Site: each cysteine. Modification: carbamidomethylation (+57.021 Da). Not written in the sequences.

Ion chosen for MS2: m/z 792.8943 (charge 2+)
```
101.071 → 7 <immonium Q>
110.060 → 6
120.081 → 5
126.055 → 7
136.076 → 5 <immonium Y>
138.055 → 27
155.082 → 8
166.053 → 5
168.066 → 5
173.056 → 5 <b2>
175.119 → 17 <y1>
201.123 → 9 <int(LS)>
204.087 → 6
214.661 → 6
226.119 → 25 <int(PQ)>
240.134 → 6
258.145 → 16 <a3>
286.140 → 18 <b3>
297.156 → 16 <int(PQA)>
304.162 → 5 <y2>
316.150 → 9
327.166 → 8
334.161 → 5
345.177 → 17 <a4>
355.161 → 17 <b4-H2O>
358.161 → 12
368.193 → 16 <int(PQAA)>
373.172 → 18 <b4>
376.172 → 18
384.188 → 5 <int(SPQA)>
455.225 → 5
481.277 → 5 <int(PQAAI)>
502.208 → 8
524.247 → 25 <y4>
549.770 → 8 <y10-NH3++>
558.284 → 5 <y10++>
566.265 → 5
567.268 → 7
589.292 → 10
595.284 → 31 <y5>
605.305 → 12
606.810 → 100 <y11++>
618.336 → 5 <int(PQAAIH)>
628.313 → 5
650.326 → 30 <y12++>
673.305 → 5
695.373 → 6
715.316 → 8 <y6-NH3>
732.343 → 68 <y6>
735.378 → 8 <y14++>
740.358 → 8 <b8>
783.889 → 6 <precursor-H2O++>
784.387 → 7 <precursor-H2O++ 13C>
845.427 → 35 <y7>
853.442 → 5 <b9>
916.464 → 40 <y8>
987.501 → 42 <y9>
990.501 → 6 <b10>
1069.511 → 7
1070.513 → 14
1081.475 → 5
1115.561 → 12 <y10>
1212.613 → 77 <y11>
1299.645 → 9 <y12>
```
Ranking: {"N[+0.9840]GLSPQAAIHAGYER": 0.99}
Formula: C68H105N21O23
Precursor mass error: +3.0 ppm
Matched intensity: 77%
Bonds covered: 13 of 14
Observed mass: 1583.774 Da
Order not fixed by the main ion series: G12-Y13

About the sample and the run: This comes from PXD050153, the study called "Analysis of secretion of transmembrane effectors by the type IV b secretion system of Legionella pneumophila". Sample: Legionella pneumophila. Proteolytic enzyme: trypsin. Peptides were fragmented with HCD and the spectra were recorded on Q Exactive.